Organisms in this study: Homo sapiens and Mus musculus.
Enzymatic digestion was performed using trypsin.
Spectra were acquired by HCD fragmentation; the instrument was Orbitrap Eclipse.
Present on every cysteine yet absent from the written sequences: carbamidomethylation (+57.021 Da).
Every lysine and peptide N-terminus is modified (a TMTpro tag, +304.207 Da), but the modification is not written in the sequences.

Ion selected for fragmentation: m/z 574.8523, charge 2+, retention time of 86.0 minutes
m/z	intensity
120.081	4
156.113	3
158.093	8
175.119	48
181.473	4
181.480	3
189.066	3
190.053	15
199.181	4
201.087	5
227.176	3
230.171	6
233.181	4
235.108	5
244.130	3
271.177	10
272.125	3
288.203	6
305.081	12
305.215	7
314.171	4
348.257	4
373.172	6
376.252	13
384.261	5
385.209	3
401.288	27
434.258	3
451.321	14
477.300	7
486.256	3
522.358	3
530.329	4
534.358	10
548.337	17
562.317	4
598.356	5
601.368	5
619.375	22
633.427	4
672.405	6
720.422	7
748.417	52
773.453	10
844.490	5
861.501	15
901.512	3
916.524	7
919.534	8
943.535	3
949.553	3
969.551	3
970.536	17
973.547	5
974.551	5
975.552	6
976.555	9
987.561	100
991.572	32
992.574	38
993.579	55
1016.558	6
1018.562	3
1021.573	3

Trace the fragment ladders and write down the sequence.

The 2+ precursor ion, m/z 574.8523, has neutral mass 1147.690 Da.

With water plus a proton (19.018) as the starting point, the y ladder from the C-terminus reads:
y1 175.119: +156.101 = R
y2 288.203: +113.084 = L/I
y3 401.288: +113.085 = L/I
y4 530.329: +129.041 = E
y5 601.368: +71.039 = A
y6 672.405: +71.037 = A
y7 773.453: +101.048 = T
What is left from the last y ion to MH+: 375.24 = A with the terminal +304.21

b fragments, read from the N-terminus, starting with one proton (1.007):
b1 376.252: +375.245 = A with the terminal +304.21
b2 477.300: +101.048 = T
b3 548.337: +71.037 = A
b4 619.375: +71.038 = A
b5 748.417: +129.042 = E
b6 861.501: +113.084 = L/I
From the final b ion to the full peptide (MH+, water subtracted): 269.19 = a mass that would fit L/I + R

For the matched peptide, ATAAELLR, the calculated mass is 1147.689 Da. Caveat: nothing in these steps tells L from I.

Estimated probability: 99%
Ions assigned:
y1-NH3+: 158.093
y1+: 175.119
internal-TAA: 244.130
y2-NH3+: 271.177
internal-AAE: 272.125
y2+: 288.203
intact tag: 305.215
internal-AEL: 314.171
a1+: 348.257
internal-TAAE: 373.172
b1+: 376.252
y3-NH3+: 384.261
internal-AAEL: 385.209
y3+: 401.288
b2+: 477.300
y4+: 530.329
b3+: 548.337
y5+: 601.368
b4+: 619.375
y6+: 672.405
a5+: 720.422
b5+: 748.417
y7+: 773.453
b6+: 861.501